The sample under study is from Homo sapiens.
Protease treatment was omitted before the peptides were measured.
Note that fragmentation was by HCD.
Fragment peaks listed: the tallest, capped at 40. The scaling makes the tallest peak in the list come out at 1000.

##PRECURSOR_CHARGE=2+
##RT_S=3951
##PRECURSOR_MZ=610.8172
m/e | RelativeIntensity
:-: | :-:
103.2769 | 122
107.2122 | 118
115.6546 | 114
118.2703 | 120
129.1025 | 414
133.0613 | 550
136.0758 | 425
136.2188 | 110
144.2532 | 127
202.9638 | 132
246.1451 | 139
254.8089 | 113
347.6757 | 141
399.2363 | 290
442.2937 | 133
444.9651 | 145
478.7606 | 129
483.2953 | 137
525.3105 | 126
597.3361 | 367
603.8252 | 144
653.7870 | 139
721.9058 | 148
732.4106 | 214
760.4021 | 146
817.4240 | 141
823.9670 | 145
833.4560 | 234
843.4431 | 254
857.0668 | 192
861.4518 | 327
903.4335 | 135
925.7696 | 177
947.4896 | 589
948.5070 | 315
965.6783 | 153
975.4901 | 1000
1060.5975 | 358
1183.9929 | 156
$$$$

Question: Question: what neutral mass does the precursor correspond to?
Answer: 1219.620 Da, where the mass equals 2 times (m/z − 1.00728).

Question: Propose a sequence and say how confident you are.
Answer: IERPTYTNLN, probability 0.99

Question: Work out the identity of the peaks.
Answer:
133.0613	y1
246.1451	y2
399.2363	b3
597.3361	b5
760.4021	b6
861.4518	b7
975.4901	b8
843.4431	b7-H2O
732.4106	a6
833.4560	a7
136.0758	Y immonium

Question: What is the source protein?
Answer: Tubulin alpha-1A chain (TUBA1A, Q71U36), residues 219 to 228 (other genes whose proteins hold it: 7).

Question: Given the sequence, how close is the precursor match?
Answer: Calculated m/z 610.8171 implies an error of +0.1 ppm.

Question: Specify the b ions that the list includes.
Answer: b3, b5, b6, b7 and b8.

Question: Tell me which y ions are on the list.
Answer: y1 and y2.